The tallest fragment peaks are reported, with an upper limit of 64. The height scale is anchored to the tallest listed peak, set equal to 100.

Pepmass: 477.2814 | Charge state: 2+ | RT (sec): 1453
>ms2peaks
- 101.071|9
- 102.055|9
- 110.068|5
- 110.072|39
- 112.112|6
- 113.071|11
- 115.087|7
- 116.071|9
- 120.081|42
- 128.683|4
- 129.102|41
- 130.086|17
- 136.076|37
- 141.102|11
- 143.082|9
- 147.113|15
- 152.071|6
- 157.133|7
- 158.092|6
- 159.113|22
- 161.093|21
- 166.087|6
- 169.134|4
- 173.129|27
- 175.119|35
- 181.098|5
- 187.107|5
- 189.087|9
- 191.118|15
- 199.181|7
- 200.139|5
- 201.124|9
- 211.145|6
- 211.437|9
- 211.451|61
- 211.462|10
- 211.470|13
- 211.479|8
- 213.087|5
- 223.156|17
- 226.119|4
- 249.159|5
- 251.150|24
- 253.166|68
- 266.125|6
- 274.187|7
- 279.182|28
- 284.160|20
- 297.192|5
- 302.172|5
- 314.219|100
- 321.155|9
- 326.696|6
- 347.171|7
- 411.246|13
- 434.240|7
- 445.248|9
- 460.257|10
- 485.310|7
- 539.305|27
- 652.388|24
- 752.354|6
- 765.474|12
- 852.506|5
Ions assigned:
y1	175.119
y2	274.187
y3	411.246
y4	539.305
y5	652.388
y5 2+	326.696
y6	765.474
y7	852.506
b2	189.087
b3	302.172
y1-NH3	158.092
b3-H2O	284.160
a2	161.093
immonium Q	101.071
immonium H	110.072
Candidates:
- TSLLQHVR: near certain
Mass error: +3.0 ppm
Matched intensity: 24%
Backbone bonds with an ion: 7 of 7
Observed mass: 952.548 Da
Order taken from the database: none

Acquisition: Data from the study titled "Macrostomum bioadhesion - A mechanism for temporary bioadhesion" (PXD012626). Taxon: Macrostomum lignano. Sample details: strain: DV1. Digestion: trypsin. Note that the data were acquired on Q Exactive with HCD fragmentation.